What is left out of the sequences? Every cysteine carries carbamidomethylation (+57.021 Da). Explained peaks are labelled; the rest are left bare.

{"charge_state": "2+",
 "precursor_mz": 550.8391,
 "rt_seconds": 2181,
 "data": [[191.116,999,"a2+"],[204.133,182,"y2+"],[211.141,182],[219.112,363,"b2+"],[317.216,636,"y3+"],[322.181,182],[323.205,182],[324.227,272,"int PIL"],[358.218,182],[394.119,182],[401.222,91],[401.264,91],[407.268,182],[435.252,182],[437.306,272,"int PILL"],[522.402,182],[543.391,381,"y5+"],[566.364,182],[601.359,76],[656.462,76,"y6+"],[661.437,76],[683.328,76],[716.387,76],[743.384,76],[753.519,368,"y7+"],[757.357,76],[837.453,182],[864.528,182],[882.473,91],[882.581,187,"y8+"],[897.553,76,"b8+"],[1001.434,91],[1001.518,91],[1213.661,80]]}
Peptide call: AFEPILLLGK
Confidence: 99%
Modifications: none
Theoretical neutral mass: 1099.6641 Da
Error: -0.4 ppm
Share of listed intensity explained: 56%
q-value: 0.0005
Protein: 40S ribosomal protein S16-like (LOC101508784, A0A3Q7YG38)
Position in protein: 48-57
Organism: Cicer arietinum
Neutral mass: 1099.664 Da
Order not fixed by the main ion series: A1-F2, G9-K10

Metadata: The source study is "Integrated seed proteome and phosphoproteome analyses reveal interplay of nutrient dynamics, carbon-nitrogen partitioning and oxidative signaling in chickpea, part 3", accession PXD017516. The sample analysed here came from Cicer arietinum. Proteolysis: trypsin. Instrument used: TripleTOF 6600.